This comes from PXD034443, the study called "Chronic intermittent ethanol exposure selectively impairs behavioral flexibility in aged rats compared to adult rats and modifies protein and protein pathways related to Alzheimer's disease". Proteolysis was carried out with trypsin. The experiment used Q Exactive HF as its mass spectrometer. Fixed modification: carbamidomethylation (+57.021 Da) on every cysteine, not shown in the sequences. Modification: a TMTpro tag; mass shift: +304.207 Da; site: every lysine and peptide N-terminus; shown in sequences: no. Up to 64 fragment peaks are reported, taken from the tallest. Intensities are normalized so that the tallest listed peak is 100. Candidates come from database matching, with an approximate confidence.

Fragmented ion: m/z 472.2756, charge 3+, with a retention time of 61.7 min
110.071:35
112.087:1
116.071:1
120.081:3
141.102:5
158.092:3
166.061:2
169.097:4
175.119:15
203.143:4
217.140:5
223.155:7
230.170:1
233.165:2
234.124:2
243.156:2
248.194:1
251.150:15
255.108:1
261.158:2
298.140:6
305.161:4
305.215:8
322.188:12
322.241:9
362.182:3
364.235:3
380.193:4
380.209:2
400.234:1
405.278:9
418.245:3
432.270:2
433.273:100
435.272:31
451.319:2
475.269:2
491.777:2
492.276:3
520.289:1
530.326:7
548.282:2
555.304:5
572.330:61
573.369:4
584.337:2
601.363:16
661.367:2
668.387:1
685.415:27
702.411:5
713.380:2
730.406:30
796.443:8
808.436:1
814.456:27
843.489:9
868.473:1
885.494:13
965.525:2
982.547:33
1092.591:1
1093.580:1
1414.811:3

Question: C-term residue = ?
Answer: R (arginine).

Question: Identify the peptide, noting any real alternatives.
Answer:
1) QPAELHLFR, 0.99

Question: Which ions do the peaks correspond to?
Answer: 110.071 imm. H; 112.087 imm. R-NH3; 120.081 imm. F; 141.102 int. PA-CO; 158.092 y1-NH3; 169.097 int. PA; 175.119 y1; 223.155 int. LH-CO; 233.165 int. LF-CO; 251.150 int. LH; 261.158 int. LF; 298.140 int. PAE; 305.161 y2-NH3; 305.215 intact tag; 322.188 y2; 362.182 int. ELH-H2O; 364.235 int. LHL; 380.193 int. ELH; 405.278 a1; 418.245 y3-NH3; 433.273 b1; 435.272 y3; 491.777 y8 2+; 530.326 b2; 548.282 int. PAELH; 555.304 y4-NH3; 572.330 y4; 573.369 a3; 584.337 b3-NH3; 601.363 b3; 661.367 int. PAELHL; 668.387 y5-NH3; 685.415 y5; 702.411 a4; 713.380 b4-NH3; 730.406 b4; 796.443 y6-H2O; 814.456 y6; 843.489 b5; 868.473 y7-NH3; 885.494 y7; 965.525 y8-NH3; 982.547 y8; 1414.811 parent

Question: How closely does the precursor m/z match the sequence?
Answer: Theoretical m/z 472.2757; mass error -0.2 ppm.

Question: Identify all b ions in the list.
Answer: b1, b2, b3, b4 and b5.

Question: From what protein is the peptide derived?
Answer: 85/88 kDa calcium-independent phospholipase A2 (Pla2g6, P97570), residues 593 to 601.